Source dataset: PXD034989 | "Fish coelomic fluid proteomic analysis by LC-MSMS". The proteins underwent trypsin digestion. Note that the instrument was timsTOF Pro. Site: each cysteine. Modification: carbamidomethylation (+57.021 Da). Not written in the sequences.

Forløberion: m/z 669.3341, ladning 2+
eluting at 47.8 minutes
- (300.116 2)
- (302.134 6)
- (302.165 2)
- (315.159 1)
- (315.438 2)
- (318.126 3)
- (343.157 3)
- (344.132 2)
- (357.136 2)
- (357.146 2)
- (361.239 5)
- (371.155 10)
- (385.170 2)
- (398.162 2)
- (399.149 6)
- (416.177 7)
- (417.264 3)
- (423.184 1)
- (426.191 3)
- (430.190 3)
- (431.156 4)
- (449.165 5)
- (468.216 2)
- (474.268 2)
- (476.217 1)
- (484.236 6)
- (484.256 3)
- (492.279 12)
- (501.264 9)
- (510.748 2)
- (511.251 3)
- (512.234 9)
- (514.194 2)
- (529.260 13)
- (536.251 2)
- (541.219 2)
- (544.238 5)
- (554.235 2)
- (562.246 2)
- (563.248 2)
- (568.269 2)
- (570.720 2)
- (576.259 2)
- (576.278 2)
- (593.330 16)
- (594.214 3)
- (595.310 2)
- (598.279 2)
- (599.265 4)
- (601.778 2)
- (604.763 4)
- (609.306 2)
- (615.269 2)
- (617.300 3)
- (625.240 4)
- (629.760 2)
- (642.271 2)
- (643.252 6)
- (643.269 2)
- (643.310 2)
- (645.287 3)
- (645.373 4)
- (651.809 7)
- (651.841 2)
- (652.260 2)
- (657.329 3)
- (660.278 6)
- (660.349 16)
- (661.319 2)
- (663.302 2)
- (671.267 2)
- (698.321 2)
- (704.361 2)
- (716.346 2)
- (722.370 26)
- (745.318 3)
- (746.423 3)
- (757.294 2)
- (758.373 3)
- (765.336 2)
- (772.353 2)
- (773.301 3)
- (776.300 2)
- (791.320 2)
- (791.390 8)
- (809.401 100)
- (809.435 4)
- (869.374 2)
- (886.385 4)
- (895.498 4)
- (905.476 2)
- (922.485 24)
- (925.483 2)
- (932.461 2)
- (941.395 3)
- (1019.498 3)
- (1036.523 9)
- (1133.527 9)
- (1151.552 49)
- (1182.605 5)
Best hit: SVDNLSETMLTK (confidence 99%)
Monoisotopic mass: 1336.6544 Da | Mass error: -0.6 ppm | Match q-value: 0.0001 | Protein: Complement component 8, gamma polypeptide (c8g, A0A8D0CQZ6) | Residues the ladder does not order: S1-V2, L10-K12
Labelled peaks:
361.239  y3+
492.279  y4+
593.330  y5+
722.370  y6+
809.401  y7+
922.485  y8+
1036.523  y9+
1151.552  y10+
576.278  y10++
302.134  b3+
416.177  b4+
529.260  b5+
745.318  b7+
474.268  y4-H2O+
704.361  y6-H2O+
791.390  y7-H2O+
905.476  y8-NH3+
1019.498  y9-NH3+
1133.527  y10-H2O+
617.300  y11-NH3++
398.162  b4-H2O+
399.149  b4-NH3+
511.251  b5-H2O+
512.234  b5-NH3+
598.279  b6-H2O+
599.265  b6-NH3+
501.264  a5+
300.116  internal SET-H2O
318.126  internal SET
343.157  internal DNL
430.190  internal DNLS
449.165  internal SETM